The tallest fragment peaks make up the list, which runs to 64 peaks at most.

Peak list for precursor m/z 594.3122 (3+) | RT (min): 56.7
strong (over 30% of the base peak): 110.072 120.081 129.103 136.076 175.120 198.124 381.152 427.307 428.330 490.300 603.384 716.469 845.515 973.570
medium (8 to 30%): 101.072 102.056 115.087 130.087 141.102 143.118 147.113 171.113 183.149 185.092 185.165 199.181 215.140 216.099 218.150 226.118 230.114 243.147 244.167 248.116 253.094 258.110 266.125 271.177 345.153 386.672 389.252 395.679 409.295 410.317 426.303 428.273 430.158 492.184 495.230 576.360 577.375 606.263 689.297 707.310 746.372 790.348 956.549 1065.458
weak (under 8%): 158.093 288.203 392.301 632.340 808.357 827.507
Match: GAHDPQTTQELLTTLR
Confidence: near certain, 99%
Formula: C75H125N23O27
Precursor error: +1.8 ppm
Explained intensity: 55%
Backbone bonds with an ion: 12 of 15
Measured neutral mass: 1779.915 Da
Fragment assignments: {"101.072": "a2", "102.056": "imm(E)", "110.072": "imm(H)", "158.093": "y1-NH3", "175.120": "y1", "198.124": "internal-PQ-CO", "215.140": "internal-LT", "226.118": "internal-PQ", "230.114": "internal-QT", "248.116": "b3-H2O", "253.094": "internal-HD", "258.110": "internal-QE", "266.125": "b3", "271.177": "y2-NH3", "288.203": "y2", "345.153": "b7-H2O(2+)", "381.152": "b4", "389.252": "y3", "395.679": "b8-H2O(2+)", "490.300": "y4", "603.384": "y5", "606.263": "b6", "689.297": "b7-H2O", "707.310": "b7", "716.469": "y6", "790.348": "b8-H2O", "808.357": "b8", "827.507": "y7-H2O", "845.515": "y7", "956.549": "y8-NH3", "973.570": "y8", "1065.458": "b10"}

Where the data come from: Species: Homo sapiens. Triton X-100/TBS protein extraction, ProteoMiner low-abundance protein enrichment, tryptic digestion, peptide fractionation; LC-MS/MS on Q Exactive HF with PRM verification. The method of fragmentation was HCD.